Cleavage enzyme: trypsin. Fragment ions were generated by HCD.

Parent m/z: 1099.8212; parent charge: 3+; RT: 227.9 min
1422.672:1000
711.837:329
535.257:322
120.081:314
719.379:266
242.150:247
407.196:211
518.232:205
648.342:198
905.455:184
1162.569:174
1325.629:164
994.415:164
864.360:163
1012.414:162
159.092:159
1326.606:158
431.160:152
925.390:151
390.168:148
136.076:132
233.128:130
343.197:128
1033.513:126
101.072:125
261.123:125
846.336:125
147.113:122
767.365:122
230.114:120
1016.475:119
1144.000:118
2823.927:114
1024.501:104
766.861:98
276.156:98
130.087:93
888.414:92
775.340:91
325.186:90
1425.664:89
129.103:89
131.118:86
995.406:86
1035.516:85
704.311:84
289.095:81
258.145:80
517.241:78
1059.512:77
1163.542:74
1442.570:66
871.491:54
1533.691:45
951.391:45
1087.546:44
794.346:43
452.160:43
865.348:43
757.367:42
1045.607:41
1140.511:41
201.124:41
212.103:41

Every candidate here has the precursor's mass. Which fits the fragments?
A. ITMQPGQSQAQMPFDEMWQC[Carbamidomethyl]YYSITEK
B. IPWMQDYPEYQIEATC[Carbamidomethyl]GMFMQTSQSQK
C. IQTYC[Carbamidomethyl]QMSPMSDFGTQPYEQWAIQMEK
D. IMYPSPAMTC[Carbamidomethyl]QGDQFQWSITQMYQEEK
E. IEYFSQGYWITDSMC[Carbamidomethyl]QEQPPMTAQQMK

Answer: C
Compare the matched b and y ions: 2 for A, 1 for B, 18 for C, 2 for D and 1 for E.

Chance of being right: 99%
What each peak is: 101.072 is Q immonium | 120.081 is F immonium | 129.103 is y1-H2O+ | 130.087 is y1-NH3+ | 136.076 is Y immonium | 147.113 is y1+ | 159.092 is W immonium | 212.103 is QT-H2O internal | 230.114 is QT internal | 233.128 is PY-CO internal | 242.150 is b2+ | 258.145 is y2-H2O+ | 261.123 is PY internal | 276.156 is y2+ | 289.095 is C[Carbamidomethyl]Q internal | 325.186 is b3-H2O+ | 343.197 is b3+ | 390.168 is y3-NH3+ | 407.196 is y3+ | 431.160 is PMSD internal | 452.160 is YC[Carbamidomethyl]Q internal | 517.241 is y4-H2O+ | 518.232 is y4-NH3+ | 535.257 is y4+ | 648.342 is y5+ | 711.837 is y11++ | 719.379 is y6+ | 766.861 is y12-H2O++ | 767.365 is y12-NH3++ | 775.340 is PYEQWA internal | 794.346 is b6+ | 888.414 is y7-NH3+ | 905.455 is y7+ | 925.390 is b7+ | 994.415 is b8-H2O+ | 995.406 is b8-NH3+ | 1012.414 is b8+ | 1016.475 is y8-NH3+ | 1033.513 is y8+ | 1162.569 is y9+ | 1325.629 is y10+ | 1422.672 is y11+ | 1442.570 is b12+ | 1533.691 is y12-NH3+